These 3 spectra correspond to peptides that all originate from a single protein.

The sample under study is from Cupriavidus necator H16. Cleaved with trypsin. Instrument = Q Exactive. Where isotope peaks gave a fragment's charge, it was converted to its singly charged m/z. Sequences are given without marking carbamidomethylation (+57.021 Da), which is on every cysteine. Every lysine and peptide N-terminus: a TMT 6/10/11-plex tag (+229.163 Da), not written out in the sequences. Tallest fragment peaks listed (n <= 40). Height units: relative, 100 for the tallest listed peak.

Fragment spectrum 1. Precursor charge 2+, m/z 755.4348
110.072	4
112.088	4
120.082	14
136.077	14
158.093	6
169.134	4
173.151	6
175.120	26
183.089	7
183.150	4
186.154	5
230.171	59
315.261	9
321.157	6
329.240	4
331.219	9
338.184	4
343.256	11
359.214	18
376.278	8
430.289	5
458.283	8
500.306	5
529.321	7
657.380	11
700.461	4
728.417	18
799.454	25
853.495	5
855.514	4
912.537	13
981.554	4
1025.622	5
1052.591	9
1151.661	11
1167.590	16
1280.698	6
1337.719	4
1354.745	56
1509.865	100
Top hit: EVAQAALLFYR, probability 99%
Assignments: y1 = 175.120, y2 = 338.184, y7 = 853.495, y8 = 981.554, y9 = 1052.591, y10 = 1151.661, b1 = 359.214, b2 = 458.283, b3 = 529.321, b4 = 657.380, b5 = 728.417, b6 = 799.454, b7 = 912.537, b8 = 1025.622, y1-NH3 = 158.093, y2-NH3 = 321.157, a1 = 331.219, a2 = 430.289, p = 1509.865, Imm-R-NH3 = 112.088, Imm-F = 120.082, Imm-Y = 136.077, intact tag = 230.171

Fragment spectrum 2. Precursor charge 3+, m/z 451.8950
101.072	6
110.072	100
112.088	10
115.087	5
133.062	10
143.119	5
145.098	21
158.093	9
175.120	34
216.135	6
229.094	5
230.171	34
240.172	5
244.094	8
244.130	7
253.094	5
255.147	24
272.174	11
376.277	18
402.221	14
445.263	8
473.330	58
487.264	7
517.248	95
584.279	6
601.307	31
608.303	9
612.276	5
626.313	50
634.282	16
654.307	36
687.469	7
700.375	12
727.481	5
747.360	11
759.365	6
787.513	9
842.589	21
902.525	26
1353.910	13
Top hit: GDDHVNNTPR, probability 99%
Assignments: y1 = 175.120, y2 = 272.174, y4 = 487.264, y5 = 601.307, y6 = 700.375, b2 = 402.221, b3 = 517.248, b4 = 654.307, y1-NH3 = 158.093, y2-NH3 = 255.147, y5-NH3 = 584.279, a4 = 626.313, internal-NN = 229.094, internal-DH = 253.094, Imm-H = 110.072, Imm-R-NH3 = 112.088, intact tag = 230.171

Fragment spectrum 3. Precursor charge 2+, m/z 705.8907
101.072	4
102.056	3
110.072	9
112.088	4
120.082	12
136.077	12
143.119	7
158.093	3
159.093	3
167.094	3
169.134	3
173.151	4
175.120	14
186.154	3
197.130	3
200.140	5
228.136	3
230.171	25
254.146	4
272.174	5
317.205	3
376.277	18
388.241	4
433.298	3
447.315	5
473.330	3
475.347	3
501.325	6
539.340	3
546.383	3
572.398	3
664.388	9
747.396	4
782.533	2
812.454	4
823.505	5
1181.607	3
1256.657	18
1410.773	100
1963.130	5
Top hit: SALYPWAFAR, probability 99%
Assignments: y1 = 175.120, y6 = 747.396, b1 = 317.205, b2 = 388.241, b3 = 501.325, b4 = 664.388, y1-NH3 = 158.093, a3 = 473.330, p = 1410.773, Imm-R-NH3 = 112.088, Imm-F = 120.082, Imm-Y = 136.077, Imm-W = 159.093, intact tag = 230.171

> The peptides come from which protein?
Glutamate--tRNA ligase (gltX, Q0K926).

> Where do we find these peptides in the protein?
SALYPWAFAR (24-33), GDDHVNNTPR (206-215), EVAQAALLFYR (361-371).

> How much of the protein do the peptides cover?
31 of its 466 residues (7%).